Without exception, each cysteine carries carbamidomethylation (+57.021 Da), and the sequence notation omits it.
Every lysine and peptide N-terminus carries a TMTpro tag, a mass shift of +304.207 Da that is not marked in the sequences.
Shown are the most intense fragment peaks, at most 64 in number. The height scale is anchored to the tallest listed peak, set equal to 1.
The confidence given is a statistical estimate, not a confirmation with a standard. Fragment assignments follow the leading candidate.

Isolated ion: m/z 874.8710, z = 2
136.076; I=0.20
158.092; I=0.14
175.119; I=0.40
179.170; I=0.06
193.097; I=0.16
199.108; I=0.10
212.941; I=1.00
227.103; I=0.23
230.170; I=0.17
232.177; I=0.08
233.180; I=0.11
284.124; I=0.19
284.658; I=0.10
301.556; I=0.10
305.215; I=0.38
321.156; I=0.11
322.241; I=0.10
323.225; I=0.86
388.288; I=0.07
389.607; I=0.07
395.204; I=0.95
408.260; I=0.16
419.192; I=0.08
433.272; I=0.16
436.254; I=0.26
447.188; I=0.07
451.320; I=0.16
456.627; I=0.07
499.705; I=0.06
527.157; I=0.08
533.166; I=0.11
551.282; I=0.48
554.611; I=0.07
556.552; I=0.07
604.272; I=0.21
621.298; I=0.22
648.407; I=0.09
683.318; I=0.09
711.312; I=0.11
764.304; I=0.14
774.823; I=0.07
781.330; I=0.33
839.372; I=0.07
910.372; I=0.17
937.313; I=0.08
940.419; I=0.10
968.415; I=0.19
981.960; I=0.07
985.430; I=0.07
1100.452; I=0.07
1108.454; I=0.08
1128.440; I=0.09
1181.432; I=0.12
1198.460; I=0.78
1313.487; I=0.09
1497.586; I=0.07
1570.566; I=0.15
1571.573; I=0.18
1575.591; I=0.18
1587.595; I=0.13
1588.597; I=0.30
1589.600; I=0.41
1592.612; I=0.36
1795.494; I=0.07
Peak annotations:
m/z 175.119: y1+
m/z 395.204: y3+
m/z 621.298: y5+
m/z 781.330: y6+
m/z 910.372: y7+
m/z 1198.460: y9+
m/z 1313.487: y10+
m/z 436.254: b1+
m/z 551.282: b2+
m/z 711.312: b3+
m/z 839.372: b4+
m/z 968.415: b5+
m/z 1128.440: b6+
m/z 158.092: y1-NH3+
m/z 321.156: y2-NH3+
m/z 604.272: y5-NH3+
m/z 764.304: y6-NH3+
m/z 1181.432: y9-NH3+
m/z 408.260: a1+
m/z 683.318: a3+
m/z 940.419: a5+
m/z 1100.452: a6+
m/z 199.108: internal PE-CO
m/z 227.103: internal PE
m/z 284.124: internal PEG
m/z 447.188: internal PEGY
m/z 533.166: internal DCQE
m/z 136.076: immonium Y
m/z 305.215: cleaved tag
Peptide call: MDCQECPEGYR
Estimated probability: 99%
Modified residues: only the fixed ones
Elemental formula: C64[13C]7H110N18[15N]2O25S3
Calculated mass: 1747.7289 Da
Matched intensity: 52%
Bond coverage: 8 of 10
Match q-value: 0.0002
Measured neutral mass: 1747.727 Da

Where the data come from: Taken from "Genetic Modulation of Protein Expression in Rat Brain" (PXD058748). Organism of origin: Rattus norvegicus. Conditions of this sample: material: whole brain. The sample was digested using trypsin. Instrument and fragmentation method: Orbitrap Fusion, HCD.